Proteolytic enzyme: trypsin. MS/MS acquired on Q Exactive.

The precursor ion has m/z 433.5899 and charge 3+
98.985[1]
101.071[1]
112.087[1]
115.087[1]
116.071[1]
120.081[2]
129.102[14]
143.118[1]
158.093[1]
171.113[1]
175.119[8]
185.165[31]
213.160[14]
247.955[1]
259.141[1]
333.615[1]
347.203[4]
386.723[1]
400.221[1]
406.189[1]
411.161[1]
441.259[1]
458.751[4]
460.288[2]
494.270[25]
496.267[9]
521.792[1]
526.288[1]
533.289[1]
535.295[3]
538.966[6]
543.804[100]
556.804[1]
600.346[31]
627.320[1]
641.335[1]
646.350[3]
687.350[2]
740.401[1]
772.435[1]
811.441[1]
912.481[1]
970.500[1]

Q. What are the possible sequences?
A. VLVANRGEIATR (confident, 99%)

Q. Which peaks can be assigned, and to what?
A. [(175.119, "y1 +R"), (347.203, "y3 +AT"), (460.288, "y4 +I"), (646.350, "y6 +GE"), (458.751, "y8++ +NR"), (494.270, "y9++ +A"), (543.804, "y10++ +V"), (600.346, "y11++ +L"), (213.160, "b2 +VL"), (158.093, "y1-NH3"), (259.141, "y2-NH3"), (970.500, "y9-NH3"), (535.295, "y10-NH3++"), (185.165, "a2"), (143.118, "int(VA-CO)"), (171.113, "int(VA)"), (441.259, "int(VANR)"), (112.087, "immonium R-NH3")]

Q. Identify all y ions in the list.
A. y1, y3, y4, y6, y8, y9, y10 and y11.